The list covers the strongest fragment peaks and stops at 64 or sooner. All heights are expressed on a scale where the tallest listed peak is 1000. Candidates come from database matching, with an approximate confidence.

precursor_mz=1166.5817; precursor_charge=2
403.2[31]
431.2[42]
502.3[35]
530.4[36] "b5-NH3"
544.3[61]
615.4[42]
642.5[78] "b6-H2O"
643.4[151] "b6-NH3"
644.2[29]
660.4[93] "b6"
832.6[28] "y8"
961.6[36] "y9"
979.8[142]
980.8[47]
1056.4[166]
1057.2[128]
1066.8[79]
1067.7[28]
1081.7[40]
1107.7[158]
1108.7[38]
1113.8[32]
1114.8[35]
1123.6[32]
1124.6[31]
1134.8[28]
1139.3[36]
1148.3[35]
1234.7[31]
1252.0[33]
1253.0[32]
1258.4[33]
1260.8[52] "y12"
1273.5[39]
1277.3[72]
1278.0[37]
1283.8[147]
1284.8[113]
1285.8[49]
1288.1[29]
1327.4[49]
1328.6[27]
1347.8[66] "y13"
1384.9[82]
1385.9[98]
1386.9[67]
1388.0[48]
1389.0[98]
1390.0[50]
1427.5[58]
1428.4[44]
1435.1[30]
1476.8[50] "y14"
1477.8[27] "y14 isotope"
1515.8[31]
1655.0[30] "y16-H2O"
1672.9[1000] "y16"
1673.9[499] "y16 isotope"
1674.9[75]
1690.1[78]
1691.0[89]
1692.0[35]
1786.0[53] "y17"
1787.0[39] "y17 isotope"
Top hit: VGNYLIPVESGEIEGAETVMPK (prob. 90%)
Chemical formula: C103H166N24O35S; Calculated mass: 2331.1668 Da; Error: -7.7 ppm; Bonds covered: 7 of 21; Precursor neutral mass: 2331.149 Da; Residues whose order the peaks leave open: V1-L5, P7-V8, G11-I13, G15-K22

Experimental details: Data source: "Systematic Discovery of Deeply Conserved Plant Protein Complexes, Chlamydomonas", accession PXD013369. This one is from Chlamydomonas reinhardtii. Conditions of this sample: run type: fraction series; strain: UTEX 2337 (cell wall-less); material: whole cells; extract: nuclear extract (CelLytic PN kit); method: size exclusion fractionation (BioSep-SEC-s4000), Orbitrap Fusion; fraction: 34. Digestion of the proteins employed trypsin. Expect fragment mass errors of up to 0.5 m/z.